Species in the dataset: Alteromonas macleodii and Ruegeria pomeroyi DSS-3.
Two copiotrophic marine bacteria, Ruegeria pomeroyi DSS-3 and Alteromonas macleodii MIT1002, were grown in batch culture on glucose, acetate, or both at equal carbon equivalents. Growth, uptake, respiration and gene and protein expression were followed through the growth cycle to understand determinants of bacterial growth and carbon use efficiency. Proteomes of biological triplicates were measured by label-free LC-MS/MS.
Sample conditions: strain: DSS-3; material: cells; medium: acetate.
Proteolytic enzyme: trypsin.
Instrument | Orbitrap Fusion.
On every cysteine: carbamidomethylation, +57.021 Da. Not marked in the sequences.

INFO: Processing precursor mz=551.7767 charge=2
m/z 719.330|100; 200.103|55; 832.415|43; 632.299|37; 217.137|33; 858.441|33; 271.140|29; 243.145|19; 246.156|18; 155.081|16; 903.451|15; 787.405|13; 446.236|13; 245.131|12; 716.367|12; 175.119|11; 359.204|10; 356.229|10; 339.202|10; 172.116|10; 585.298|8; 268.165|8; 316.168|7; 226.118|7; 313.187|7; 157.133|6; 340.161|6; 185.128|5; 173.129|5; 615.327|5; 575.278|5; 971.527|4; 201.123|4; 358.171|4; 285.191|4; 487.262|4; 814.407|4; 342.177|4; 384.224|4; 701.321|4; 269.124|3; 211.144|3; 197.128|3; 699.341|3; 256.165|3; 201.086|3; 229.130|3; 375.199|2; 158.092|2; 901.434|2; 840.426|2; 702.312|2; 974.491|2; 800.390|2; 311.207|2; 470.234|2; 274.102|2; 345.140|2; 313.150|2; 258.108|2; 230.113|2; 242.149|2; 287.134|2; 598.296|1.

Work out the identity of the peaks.
y1 = 175.119, y2 = 246.156, y3 = 375.199, y4 = 446.236, y5 = 575.278, y6 = 632.299, y7 = 719.330, y8 = 832.415, y9 = 903.451, y10 = 974.491, b3 = 200.103, b4 = 271.140, b5 = 384.224, y1-NH3 = 158.092, y2-NH3 = 229.130, y3-NH3 = 358.171, y7-H2O = 701.321, y8-H2O = 814.407, a4 = 243.145, a5 = 356.229, internal AL-CO = 157.133, internal LS-CO = 173.129, internal AL = 185.128, internal EA = 201.086, internal LS = 201.123, internal AAL = 256.165, internal GEA = 258.108, internal SGE = 274.102, internal GAAL = 313.187, internal SGEA = 345.140

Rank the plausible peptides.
{"AGAALSGEAEAR": "very strong"}
Further peaks fit a co-eluting peptide: MLAATQQPSR, 2+, precursor 551.79. Ions: b2 = 245.131, b3 = 316.168, y3 = 359.204, y4 = 487.262, y6 = 716.367, y7 = 787.405, y8 = 858.441, y9 = 971.527